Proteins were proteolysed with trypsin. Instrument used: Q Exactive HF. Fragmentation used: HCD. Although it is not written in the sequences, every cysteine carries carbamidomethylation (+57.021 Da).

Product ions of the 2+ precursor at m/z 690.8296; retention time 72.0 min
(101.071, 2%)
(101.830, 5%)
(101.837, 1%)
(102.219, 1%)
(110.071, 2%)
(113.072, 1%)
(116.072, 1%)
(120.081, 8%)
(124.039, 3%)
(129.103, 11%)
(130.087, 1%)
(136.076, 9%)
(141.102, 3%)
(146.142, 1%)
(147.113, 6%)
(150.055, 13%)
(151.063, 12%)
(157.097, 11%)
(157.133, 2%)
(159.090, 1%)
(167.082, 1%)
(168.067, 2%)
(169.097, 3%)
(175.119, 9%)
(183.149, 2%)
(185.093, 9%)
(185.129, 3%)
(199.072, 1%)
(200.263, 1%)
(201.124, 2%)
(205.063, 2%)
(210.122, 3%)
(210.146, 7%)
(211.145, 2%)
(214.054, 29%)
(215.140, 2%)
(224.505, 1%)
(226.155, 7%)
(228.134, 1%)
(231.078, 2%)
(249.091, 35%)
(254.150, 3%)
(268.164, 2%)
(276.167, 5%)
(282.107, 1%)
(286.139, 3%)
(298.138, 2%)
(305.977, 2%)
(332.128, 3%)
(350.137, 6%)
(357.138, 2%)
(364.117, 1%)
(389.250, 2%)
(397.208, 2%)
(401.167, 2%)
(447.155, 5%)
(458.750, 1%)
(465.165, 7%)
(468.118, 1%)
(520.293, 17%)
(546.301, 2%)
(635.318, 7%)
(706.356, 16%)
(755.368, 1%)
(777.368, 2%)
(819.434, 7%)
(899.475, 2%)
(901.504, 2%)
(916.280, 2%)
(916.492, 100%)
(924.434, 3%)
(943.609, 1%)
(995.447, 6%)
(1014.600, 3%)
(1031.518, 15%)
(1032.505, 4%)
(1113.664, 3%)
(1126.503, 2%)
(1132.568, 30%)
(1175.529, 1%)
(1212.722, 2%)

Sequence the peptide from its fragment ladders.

A neutral mass of 1379.645 Da follows from the precursor at m/z 690.8296 with charge 2+.

y series read C-terminus first; origin at water plus a proton (19.018):
y1 175.119: +156.101 = R
y2 276.167: +101.048 = T
y3 389.250: +113.083 = L/I
y4 520.293: +131.043 = M
y5 635.318: +115.025 = D
y6 706.356: +71.038 = A
y7 819.434: +113.078 = L/I
y8 916.492: +97.058 = P
y9 1031.518: +115.026 = D
y10 1132.568: +101.050 = T
How far from the last y ion to MH+? 248.08 = perhaps M(+15.99) + T (order unknown)

From the N-terminus, the b series, with one proton (1.007) as its origin:
b2 249.091: +248.084 = perhaps M(+15.99) + T (order unknown)
b3 350.137: +101.046 = T
b4 465.165: +115.028 = D

That gives [248.084]TDPLADMLTR; these steps do not settle the rest. Any L could be I.

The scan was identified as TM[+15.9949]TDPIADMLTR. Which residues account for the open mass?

- TM[+15.9949]: calculated 248.083, observed 248.084
Its calculated mass is 1379.642 Da, and the precursor gives 1379.645.

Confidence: near certain
Matched peaks: 175.119 y(1); 276.167 y(2); 389.250 y(3); 520.293 y(4); 635.318 y(5); 706.356 y(6); 819.434 y(7); 916.492 y(8); 458.750 y(8)^2; 1031.518 y(9); 1132.568 y(10); 249.091 b(2); 350.137 b(3); 465.165 b(4); 185.093 b(2)-CH4SO; 231.078 b(2)-H2O; 286.139 b(3)-CH4SO; 332.128 b(3)-H2O; 401.167 b(4)-CH4SO; 447.155 b(4)-H2O; 157.133 int(IA-CO); 183.149 int(PI-CO); 185.129 int(IA); 211.145 int(PI); 215.140 int(LT); 364.117 int(M[+15.9949]TD); 397.208 int(DPIA)